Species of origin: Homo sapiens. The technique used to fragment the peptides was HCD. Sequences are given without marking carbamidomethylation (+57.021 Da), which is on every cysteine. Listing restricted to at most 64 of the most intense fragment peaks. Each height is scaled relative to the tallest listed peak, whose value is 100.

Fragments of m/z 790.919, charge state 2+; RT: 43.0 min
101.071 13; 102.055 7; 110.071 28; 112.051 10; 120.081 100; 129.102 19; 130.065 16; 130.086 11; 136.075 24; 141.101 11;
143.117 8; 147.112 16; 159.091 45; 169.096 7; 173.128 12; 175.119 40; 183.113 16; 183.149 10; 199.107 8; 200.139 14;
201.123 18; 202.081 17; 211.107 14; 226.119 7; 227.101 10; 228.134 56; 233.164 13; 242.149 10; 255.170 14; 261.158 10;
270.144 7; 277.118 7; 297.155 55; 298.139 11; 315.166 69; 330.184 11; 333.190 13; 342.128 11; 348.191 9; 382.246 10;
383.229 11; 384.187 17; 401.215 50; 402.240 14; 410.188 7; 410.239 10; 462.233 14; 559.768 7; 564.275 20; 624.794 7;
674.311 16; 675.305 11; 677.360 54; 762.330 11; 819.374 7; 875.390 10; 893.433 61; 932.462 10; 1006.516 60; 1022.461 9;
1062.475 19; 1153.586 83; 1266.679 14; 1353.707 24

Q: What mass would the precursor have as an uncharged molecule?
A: Take the m/z, subtract 1.00728, multiply what remains by 2, and you get 1579.823 Da.

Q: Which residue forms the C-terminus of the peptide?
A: Arginine, i.e. R.

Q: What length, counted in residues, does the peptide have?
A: 13 amino acid residues.

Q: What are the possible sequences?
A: INSLFLTDLYPER (high)

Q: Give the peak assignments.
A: 102.055 -> imm(E), 120.081 -> imm(F), 136.075 -> imm(Y), 173.128 -> internal SL-CO, 175.119 -> y1, 183.113 -> internal SL-H2O, 199.107 -> internal PE-CO, 200.139 -> a2, 201.123 -> internal SL, 202.081 -> internal NS, 211.107 -> b2-NH3, 227.101 -> internal PE, 228.134 -> b2, 233.164 -> internal LF-CO, 261.158 -> internal LF, 297.155 -> b3-H2O, 298.139 -> b3-NH3, 315.166 -> b3, 348.191 -> internal SLF, 384.187 -> y3-NH3, 401.215 -> y3, 410.239 -> b4-H2O, 462.233 -> internal NSLF, 564.275 -> y4, 677.360 -> y5, 893.433 -> y7, 1006.516 -> y8, 1153.586 -> y9, 1266.679 -> y10, 1353.707 -> y11
Another precursor seems to contribute: TTHLHNDLWEVFSNPEDWK (3+, m/z 790.04): 147.112 -> y1, 333.190 -> y2, 674.311 -> y5, 819.374 -> b7, 875.390 -> y7, 932.462 -> b8, 1022.461 -> y8